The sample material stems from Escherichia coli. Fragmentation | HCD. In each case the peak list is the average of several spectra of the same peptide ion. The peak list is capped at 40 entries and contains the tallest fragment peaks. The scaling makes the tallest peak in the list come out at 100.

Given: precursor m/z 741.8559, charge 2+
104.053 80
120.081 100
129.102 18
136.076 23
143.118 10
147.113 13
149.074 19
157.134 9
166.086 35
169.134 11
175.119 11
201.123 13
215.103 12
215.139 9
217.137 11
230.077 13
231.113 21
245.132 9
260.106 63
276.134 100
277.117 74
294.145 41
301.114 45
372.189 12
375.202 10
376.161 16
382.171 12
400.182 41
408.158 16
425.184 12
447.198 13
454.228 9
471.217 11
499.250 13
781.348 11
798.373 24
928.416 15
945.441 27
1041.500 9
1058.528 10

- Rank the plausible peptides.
  VDGGAVANNFLMQF, probability 0.99

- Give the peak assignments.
  104.053 imm. M, 120.081 imm. F, 166.086 y1, 215.103 b2, 217.137 int LM-CO, 230.077 int DGG, 245.132 int LM, 260.106 int MQ, 276.134 y2-H2O, 277.117 y2-NH3, 294.145 y2, 301.114 int DGGA, 372.189 a5, 375.202 int NFL, 376.161 int NNF, 382.171 b5-H2O, 400.182 b5, 408.158 y3-NH3, 425.184 y3, 447.198 int ANNF, 499.250 b6, 781.348 b9-NH3, 798.373 b9, 928.416 b10-NH3, 945.441 b10, 1041.500 b11-NH3, 1058.528 b11